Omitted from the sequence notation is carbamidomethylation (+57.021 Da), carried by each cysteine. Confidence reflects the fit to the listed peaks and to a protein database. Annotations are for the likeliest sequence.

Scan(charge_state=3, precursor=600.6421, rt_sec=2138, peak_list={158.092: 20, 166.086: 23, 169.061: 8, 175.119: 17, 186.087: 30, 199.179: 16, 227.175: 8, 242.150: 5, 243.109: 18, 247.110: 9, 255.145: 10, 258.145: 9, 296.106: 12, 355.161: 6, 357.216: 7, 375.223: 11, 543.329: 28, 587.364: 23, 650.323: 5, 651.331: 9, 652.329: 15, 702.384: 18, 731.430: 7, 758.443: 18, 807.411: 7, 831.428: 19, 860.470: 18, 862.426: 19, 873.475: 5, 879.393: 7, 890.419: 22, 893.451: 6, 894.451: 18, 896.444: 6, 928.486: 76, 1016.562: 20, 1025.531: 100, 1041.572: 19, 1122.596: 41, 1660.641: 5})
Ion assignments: 175.119 [y1]; 587.364 [y6]; 702.384 [y7]; 831.428 [y8]; 928.486 [y9]; 1025.531 [y10]; 1122.596 [y11]; 227.175 [b2]; 158.092 [y1-NH3]; 199.179 [a2]; 242.150 [int. LQ]
Best candidate: LLQCYPPPEDGAVKGR, near certain
Precursor mass error: +0.5 ppm; Matched intensity: 47%; Bond coverage: 8 of 15; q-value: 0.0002; Neutral mass: 1798.904 Da
Probably mixed in: NAGVEGSLVVEK, charge 2, m/z 601.33; its peaks: 186.087 [b2]; 243.109 [b3]; 375.223 [y3]; 731.430 [y7]; 860.470 [y8]; 1016.562 [y10]

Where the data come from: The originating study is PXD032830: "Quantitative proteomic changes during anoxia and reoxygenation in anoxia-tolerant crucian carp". For digestion, trypsin was used. Mass spectrometer used: Q Exactive.